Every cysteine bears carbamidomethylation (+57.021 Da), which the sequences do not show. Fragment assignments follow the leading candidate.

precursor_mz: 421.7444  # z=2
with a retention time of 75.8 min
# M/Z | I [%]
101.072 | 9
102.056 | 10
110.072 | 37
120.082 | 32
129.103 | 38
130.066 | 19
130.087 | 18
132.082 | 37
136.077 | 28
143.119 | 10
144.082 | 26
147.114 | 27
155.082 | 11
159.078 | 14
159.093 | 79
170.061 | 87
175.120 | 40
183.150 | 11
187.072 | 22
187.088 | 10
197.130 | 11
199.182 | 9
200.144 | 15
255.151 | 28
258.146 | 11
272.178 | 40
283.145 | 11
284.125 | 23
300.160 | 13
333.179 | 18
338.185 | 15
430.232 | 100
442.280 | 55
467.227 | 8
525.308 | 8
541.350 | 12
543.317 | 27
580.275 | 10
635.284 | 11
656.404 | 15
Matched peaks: y4 (430.232), immonium W (159.093), a2 (272.178), y1-H2O (129.103), y1 (147.114), y5 (543.317), int(PGE) (284.125), y1-NH3 (130.087), y3 (333.179), y6 (656.404), y2-H2O (258.146), immonium E (102.056), y5-H2O (525.308)
Peptide call: WLLPGEK
Estimated probability: 99%
PTMs: none | Elemental formula: C41H63N9O10 | Calculated monoisotopic mass: 841.4698 Da | Error: +5.3 ppm | Matched intensity: 41% | Backbone bonds with an ion: 5 of 6 | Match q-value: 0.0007 | Protein match: nitric oxide dioxygenase (YHB5, Q59MV6) | Protein positions: 207-213 | Residues the ladder does not order: G5-E6

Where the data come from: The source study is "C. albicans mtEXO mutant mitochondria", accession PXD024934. Source organism: Candida albicans. Conditions of this sample: material: isolated mitochondria; extract: FASP trypsin digest. Protease for the digest: trypsin. The peptide ions were fragmented by HCD; the mass spectrometer was LTQ Orbitrap Elite.